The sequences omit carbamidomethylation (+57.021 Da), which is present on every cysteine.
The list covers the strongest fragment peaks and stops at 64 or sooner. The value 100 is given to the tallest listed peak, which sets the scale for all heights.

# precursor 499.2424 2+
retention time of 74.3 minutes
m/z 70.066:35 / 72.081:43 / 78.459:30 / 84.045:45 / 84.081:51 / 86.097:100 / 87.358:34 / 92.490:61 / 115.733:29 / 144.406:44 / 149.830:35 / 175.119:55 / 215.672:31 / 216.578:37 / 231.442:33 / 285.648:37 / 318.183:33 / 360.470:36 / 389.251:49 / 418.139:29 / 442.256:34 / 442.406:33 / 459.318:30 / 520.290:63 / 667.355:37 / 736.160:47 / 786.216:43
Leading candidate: DNTFMTLR, firm
Precursor mass error: +0.4 ppm; Matched intensity: 27%; Bond coverage: 4 of 7; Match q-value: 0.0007; Measured neutral mass: 996.470 Da
Fragment ions: 86.097 = immonium L/I, 175.119 = y1, 389.251 = y3, 520.290 = y4, 667.355 = y5

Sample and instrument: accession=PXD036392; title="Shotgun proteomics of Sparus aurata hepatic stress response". Organism: Sparus aurata. Conditions of this sample: material: liver; trial: overcrowding; time: 54 days. Peptides were produced with trypsin as the protease. The measurements were made on Q Exactive.